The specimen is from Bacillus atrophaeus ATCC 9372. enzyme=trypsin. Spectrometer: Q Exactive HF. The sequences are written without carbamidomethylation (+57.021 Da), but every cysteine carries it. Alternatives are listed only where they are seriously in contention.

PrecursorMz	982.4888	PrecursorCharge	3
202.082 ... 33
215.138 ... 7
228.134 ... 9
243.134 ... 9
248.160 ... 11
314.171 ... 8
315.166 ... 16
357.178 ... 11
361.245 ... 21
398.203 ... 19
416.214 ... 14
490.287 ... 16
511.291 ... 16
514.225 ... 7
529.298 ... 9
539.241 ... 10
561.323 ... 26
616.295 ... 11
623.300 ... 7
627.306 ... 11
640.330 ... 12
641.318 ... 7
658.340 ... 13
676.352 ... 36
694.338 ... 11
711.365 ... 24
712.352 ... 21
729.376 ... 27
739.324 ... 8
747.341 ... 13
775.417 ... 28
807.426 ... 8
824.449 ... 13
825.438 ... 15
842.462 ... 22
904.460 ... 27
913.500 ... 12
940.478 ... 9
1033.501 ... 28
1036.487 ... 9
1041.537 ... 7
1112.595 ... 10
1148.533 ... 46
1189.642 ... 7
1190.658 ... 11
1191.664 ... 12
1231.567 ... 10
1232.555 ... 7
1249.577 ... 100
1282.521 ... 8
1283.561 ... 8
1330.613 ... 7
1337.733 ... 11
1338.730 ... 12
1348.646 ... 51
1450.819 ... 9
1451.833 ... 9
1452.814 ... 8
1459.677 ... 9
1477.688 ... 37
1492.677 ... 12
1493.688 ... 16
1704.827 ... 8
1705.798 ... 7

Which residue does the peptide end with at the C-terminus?
Residue: lysine (K).

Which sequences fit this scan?
SNLTLEAIAQAENLEVTDEEVDAELTK
Confidence in the match: firm

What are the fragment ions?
{"y(11)": 1249.577, "y(12)": 1348.646, "y(10)": 1148.533, "y(13)": 1477.688, "y(6)": 676.352, "b(2)": 202.082, "y(9)": 1033.501, "y(7)": 775.417, "b(7)": 729.376, "y(8)": 904.460, "y(5)": 561.323, "b(7)-H2O": 711.365, "b(8)": 842.462, "b(7)-NH3": 712.352, "y(3)": 361.245, "b(4)-H2O": 398.203, "b(3)": 315.166, "y(4)": 490.287, "b(5)-H2O": 511.291, "b(8)-NH3": 825.438, "b(4)": 416.214, "b(6)": 658.340, "b(8)-H2O": 824.449, "b(6)-H2O": 640.330, "b(9)": 913.500, "y(2)": 248.160, "int ENL": 357.178, "y(11)-H2O": 1231.567, "b(11)": 1112.595, "y(13)-H2O": 1459.677, "b(5)": 529.298, "int LE": 243.134, "int NL": 228.134, "y(15)": 1704.827, "int LEA": 314.171, "int LT": 215.138, "b(6)-NH3": 641.318, "y(11)-NH3": 1232.555}

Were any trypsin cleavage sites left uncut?
Zero missed sites.